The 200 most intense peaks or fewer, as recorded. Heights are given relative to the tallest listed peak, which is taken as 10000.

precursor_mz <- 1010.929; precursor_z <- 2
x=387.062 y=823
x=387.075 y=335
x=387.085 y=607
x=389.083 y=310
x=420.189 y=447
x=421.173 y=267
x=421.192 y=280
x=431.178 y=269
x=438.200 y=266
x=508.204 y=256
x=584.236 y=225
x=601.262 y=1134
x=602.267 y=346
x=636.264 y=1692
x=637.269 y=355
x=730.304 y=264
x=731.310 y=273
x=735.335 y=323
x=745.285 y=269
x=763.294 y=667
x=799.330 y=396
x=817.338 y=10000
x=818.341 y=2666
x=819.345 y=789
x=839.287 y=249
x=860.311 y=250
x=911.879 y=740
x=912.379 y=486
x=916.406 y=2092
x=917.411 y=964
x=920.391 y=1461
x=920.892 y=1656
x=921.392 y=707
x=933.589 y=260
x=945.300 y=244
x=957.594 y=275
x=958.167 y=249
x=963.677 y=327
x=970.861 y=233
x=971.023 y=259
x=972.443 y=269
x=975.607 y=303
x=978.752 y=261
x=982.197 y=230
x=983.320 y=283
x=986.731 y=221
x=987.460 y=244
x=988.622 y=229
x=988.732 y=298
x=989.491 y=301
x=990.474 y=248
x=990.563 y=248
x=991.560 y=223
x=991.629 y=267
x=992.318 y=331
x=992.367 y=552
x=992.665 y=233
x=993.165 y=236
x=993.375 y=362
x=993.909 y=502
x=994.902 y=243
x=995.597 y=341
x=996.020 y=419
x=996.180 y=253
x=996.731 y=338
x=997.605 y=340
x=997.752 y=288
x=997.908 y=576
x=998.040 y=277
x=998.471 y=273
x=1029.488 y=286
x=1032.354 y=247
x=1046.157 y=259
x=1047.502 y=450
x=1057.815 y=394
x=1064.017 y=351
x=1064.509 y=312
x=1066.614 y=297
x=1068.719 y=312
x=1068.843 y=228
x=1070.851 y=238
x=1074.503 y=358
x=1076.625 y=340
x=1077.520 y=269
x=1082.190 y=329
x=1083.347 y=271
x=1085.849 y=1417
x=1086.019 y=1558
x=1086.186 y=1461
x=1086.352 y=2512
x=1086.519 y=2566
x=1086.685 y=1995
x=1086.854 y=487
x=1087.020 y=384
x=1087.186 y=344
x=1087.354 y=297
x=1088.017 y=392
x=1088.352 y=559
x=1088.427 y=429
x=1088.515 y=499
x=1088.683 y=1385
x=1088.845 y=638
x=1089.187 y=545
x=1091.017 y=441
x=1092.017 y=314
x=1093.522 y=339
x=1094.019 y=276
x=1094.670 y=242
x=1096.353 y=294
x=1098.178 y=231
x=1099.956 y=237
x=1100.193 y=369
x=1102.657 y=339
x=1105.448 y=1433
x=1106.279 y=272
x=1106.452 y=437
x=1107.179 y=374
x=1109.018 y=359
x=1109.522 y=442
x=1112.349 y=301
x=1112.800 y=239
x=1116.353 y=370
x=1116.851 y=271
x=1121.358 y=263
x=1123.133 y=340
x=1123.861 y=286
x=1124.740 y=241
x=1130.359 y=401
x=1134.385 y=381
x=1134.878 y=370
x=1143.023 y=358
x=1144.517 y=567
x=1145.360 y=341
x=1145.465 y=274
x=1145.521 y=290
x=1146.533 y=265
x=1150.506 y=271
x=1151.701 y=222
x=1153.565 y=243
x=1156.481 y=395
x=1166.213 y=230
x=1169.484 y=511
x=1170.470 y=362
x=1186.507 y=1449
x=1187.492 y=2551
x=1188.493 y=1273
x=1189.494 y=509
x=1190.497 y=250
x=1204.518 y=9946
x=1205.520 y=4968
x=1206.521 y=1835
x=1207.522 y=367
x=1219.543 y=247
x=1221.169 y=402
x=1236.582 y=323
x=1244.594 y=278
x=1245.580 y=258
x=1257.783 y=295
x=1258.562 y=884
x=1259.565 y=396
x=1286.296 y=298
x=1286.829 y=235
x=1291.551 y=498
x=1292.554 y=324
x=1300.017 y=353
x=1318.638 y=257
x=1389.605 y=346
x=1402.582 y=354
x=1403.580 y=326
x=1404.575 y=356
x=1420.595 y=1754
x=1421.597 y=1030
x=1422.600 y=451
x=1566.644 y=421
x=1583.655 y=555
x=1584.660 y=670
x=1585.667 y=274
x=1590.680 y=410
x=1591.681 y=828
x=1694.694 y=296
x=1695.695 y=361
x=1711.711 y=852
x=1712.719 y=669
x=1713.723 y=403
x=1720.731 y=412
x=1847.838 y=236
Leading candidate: TEAESNMNDLVSEYQQY (99%)
Molecular formula: C84H125N21O35S
Calculated mass: 2019.8368 Da
Share of listed intensity explained: 51%
Bond coverage: 11 of 16
Stretches of unproven order: T1-E4, S5-N6, Q16-Y17
Peaks accounted for:
| m/z | ion |
|---|---|
| 438.20 | y3 |
| 601.26 | y4 |
| 730.30 | y5 |
| 817.34 | y6 |
| 916.41 | y7 |
| 1029.49 | y8 |
| 1144.52 | y9 |
| 1258.56 | y10 |
| 1389.61 | y11 |
| 1590.68 | y13 |
| 431.18 | b4 |
| 763.29 | b7 |
| 992.37 | b9 |
| 1105.45 | b10 |
| 1204.52 | b11 |
| 1291.55 | b12 |
| 1420.60 | b13 |
| 1583.66 | b14 |
| 1711.71 | b15 |
| 420.19 | y3-H2O |
| 421.17 | y3-NH3 |
| 584.24 | y4-NH3 |
| 799.33 | y6-H2O |
| 745.29 | b7-H2O |
| 860.31 | b8-NH3 |
| 1088.43 | b10-NH3 |
| 1186.51 | b11-H2O |
| 1187.49 | b11-NH3 |
| 1402.58 | b13-H2O |
| 1694.69 | b15-NH3 |
| 508.20 | internal SEYQ |
| 602.27 | y4 isotope |
| 818.34 | y6 isotope |
| 819.35 | y6 2nd isotope |
| 917.41 | y7 isotope |
| 993.38 | b9 isotope |
| 1106.45 | b10 isotope |
| 1145.52 | y9 isotope |
| 1146.53 | y9 2nd isotope |
| 1188.49 | b11-NH3 isotope |
| 1189.49 | b11-NH3 2nd isotope |
| 1190.50 | b11-NH3 3rd isotope |
| 1205.52 | b11 isotope |
| 1206.52 | b11 2nd isotope |
| 1207.52 | b11 3rd isotope |
| 1259.57 | y10 isotope |
| 1292.55 | b12 isotope |
| 1403.58 | b13-H2O isotope |
| 1404.58 | b13-H2O 2nd isotope |
| 1421.60 | b13 isotope |
| 1422.60 | b13 2nd isotope |
| 1584.66 | b14 isotope |
| 1585.67 | b14 2nd isotope |
| 1695.70 | b15-NH3 isotope |
| 1712.72 | b15 isotope |
| 1713.72 | b15 2nd isotope |

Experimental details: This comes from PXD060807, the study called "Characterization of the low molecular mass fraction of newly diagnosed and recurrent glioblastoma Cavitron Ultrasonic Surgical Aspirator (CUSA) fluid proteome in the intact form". The biological source of the sample is Homo sapiens. CUSA fluid centrifuged and pooled; 50 µg protein diluted in 0.1% formic acid and filtered through a 10 kDa FASP device; filtrate lyophilized and analysed undigested by nanoLC C18, Orbitrap Elite positive ESI, top-20 CID DDA. Sample conditions: material: CUSA fluid from 5-ALA negative periphery; clinical group: newly diagnosed glioblastoma; extract: <10 kDa filtrate, intact peptides (FASP); pooling: pooled across patients. The peptides were not produced by a protease digestion step. Spectra from LTQ Orbitrap Elite.